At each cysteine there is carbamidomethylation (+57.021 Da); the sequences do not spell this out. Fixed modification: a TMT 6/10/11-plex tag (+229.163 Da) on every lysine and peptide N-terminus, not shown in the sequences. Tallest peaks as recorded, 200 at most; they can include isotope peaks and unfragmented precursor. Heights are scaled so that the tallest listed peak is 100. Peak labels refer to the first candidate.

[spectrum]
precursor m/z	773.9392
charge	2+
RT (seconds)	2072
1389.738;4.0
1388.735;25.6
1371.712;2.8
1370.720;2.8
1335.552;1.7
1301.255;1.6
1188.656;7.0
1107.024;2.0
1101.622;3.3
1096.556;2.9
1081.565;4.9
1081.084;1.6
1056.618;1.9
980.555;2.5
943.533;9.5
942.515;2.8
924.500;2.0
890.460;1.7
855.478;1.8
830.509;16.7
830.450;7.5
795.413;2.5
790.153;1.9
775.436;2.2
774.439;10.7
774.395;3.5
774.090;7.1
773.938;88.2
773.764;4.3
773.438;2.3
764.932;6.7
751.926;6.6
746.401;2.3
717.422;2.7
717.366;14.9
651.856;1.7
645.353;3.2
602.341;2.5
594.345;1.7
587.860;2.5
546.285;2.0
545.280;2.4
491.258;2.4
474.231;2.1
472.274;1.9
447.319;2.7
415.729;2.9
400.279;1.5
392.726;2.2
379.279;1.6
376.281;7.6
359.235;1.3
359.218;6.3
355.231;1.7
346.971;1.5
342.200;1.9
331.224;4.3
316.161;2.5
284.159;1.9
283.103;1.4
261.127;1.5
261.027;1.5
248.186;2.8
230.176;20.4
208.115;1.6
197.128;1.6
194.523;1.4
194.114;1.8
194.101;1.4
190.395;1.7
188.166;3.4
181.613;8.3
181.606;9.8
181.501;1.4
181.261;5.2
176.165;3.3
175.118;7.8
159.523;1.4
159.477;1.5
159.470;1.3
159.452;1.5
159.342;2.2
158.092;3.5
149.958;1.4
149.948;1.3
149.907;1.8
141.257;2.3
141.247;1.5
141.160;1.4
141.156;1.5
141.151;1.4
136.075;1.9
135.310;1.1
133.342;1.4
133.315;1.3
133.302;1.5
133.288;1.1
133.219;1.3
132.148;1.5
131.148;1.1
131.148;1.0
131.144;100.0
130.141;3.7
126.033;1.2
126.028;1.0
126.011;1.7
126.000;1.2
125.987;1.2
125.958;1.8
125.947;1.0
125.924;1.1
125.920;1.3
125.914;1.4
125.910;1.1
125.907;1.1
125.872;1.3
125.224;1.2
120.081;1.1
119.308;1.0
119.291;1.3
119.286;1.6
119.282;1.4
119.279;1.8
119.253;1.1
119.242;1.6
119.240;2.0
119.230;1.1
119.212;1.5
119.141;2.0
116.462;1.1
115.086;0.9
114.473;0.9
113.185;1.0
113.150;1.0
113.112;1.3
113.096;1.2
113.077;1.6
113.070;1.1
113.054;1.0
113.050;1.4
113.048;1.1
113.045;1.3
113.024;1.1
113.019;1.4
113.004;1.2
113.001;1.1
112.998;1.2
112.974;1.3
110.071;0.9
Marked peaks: [(175.118, "y1+ +R"), (491.258, "y5+"), (717.422, "y7+ +LI"), (830.509, "y8+ +I"), (1101.622, "y11+ +GVD"), (1188.656, "y12+ +S"), (359.218, "b1+ +E"), (602.341, "b4+ +SGV"), (717.366, "b5+ +D"), (830.450, "b6+ +I"), (943.533, "b7+ +L"), (1056.618, "b8+ +I"), (158.092, "y1-NH3+"), (316.161, "y3-NH3+"), (474.231, "y5-NH3+"), (331.224, "a1+"), (764.932, "parent-H2O++"), (773.938, "parent++"), (342.200, "int. DIL"), (130.141, "reporter"), (131.144, "reporter"), (131.148, "reporter"), (131.148, "reporter"), (132.148, "reporter isotope"), (774.439, "parent++ isotope")]
First choice: ESGVDILIGTTGR (99%)
Modified residues: only the fixed ones
Precursor mass error: +4.7 ppm
Share of listed intensity explained: 52%
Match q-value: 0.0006
Protein's organism: Escherichia coli
Measured neutral mass: 1545.864 Da
Peptide ends: one end was not made by the enzyme

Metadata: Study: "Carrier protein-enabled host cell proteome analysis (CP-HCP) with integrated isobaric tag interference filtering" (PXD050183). organism=Escherichia coli. Recorded for this sample: strain: DH5-alpha; material: cell lysate digest; medium: LB broth. The protease used was trypsin. The spectra come from Orbitrap Fusion, and fragmentation was by HCD.